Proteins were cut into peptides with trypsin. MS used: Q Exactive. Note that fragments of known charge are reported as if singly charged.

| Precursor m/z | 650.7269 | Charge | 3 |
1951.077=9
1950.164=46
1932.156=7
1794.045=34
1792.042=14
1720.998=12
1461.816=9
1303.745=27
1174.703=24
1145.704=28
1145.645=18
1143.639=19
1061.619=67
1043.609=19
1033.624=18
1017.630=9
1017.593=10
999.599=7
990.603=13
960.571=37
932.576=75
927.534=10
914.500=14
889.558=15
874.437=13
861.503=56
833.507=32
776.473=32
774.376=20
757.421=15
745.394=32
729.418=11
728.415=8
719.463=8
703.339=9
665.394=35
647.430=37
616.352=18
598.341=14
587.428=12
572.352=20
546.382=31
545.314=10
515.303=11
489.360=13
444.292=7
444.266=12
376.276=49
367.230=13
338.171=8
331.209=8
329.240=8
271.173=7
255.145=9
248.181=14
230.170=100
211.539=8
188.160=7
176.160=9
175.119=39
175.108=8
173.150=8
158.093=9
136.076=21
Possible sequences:
* (tmt)-K(tmt)C(cam)NVTLETGLK(tmt) [very high, 99%]
Elemental formula: C77[13C]12H155N18[15N]3O24S; Calculated monoisotopic mass: 1949.1588 Da; Precursor error: +0.0 ppm; Matched intensity: 54%; Bond coverage: 9 of 10; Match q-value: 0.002; Order not shown by the fragments: C2-N3
Fragment assignments:
230.17: tag ion
376.28: y(1)
489.36: y(2)
546.38: y(3)
587.43: b(1)
647.43: y(4)
719.46: a(2)
776.47: y(5)
833.51: a(3)
861.50: b(3)
889.56: y(6)
932.58: a(4)
960.57: b(4)
990.60: y(7)
1033.62: a(5)
1043.61: b(5)-H2O
1061.62: b(5)
1174.70: b(6)
1303.75: b(7)
1461.82: b(9)
1950.16: precursor